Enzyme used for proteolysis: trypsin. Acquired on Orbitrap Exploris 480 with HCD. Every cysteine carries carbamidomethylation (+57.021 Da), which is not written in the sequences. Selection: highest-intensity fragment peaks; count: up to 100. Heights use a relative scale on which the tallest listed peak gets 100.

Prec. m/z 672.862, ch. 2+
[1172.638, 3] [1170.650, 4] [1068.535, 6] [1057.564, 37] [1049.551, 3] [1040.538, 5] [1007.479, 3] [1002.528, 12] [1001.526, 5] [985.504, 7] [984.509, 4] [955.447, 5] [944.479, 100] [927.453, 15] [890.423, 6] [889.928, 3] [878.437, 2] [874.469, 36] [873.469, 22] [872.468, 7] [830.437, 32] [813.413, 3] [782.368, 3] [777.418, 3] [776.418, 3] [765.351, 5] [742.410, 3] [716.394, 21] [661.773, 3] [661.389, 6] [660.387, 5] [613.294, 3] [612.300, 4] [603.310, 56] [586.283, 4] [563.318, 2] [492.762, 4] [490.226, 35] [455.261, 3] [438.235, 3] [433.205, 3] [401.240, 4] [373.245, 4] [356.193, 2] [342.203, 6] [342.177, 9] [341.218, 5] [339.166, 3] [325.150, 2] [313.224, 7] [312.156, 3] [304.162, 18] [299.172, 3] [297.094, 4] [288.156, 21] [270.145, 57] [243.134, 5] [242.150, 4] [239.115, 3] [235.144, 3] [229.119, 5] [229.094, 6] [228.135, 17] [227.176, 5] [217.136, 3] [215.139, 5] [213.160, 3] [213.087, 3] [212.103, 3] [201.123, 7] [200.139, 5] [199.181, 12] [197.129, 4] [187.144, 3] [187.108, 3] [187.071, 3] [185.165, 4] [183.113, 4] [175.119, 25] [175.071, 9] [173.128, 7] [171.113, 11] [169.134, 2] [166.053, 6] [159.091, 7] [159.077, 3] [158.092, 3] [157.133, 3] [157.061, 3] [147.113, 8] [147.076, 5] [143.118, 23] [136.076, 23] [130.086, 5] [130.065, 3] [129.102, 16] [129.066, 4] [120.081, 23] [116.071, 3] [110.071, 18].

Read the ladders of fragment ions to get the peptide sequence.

The uncharged mass of the precursor at m/z 672.862 (2+) is 1343.709 Da.

y ions in order from the C-terminus, measured from water plus a proton (19.018):
y1 175.119: +156.101 = R
y2 304.162: +129.043 = E
y3 433.205: +129.043 = E
y4 490.226: +57.021 = G
y5 603.310: +113.084 = L/I
y6 716.394: +113.084 = L/I
y7 830.437: +114.043 = N
y8 944.479: +114.042 = N
y9 1057.564: +113.085 = L/I
y10 1170.650: +113.086 = L/I
Whole peptide (MH+) minus the last y ion: 174.07 = tentatively S + S

Series: b; read from: N-terminus; start: a proton (1.007):
b2 175.071: +174.064 = tentatively S + S
b3 288.156: +113.085 = L/I
b4 401.240: +113.084 = L/I
b ion 742.410: +341.170 = a gap, left open

Partial sequence: <gap 174.064>LLNNLLGEER. Any L could be I.

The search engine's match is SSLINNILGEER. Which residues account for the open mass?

174.064 Da is SS, whose residues add up to 174.064.
Total: 1343.704 Da calculated, 1343.709 Da from the precursor.

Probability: 99%
Explained peaks:
ion	m/z
int. LG-CO	143.118
a2+	147.076
b2-H2O+	157.061
y1-NH3+	158.092
int. GE-CO	159.077
int. LG	171.113
int. SL-CO	173.128
b2+	175.071
y1+	175.119
int. SL-H2O	183.113
int. GE	187.071
int. LI-CO	199.181
int. IN-CO	200.139
int. SL	201.123
int. LI	227.176
int. IN	228.135
int. NN	229.094
b3-H2O+	270.145
b3+	288.156
y2+	304.162
int. LIN	341.218
int. INN	342.177
a4+	373.245
b4+	401.240
y3+	433.205
int. LINN	455.261
y4+	490.226
y5-NH3+	586.283
y5+	603.310
b6-NH3+	612.300
y6+	716.394
b7+	742.410
y7-NH3+	813.413
y7+	830.437
y8-NH3+	927.453
y8+	944.479
y9-NH3+	1040.538
y9+	1057.564
y10+	1170.650
Likely co-fragmented peptide: AHLEEQGIEILDFGTNTK, 3+, precursor 672.34. Ions: y1+ 147.113, b7+ 765.351, y7+ 782.368, b8+ 878.437, b9+ 1007.479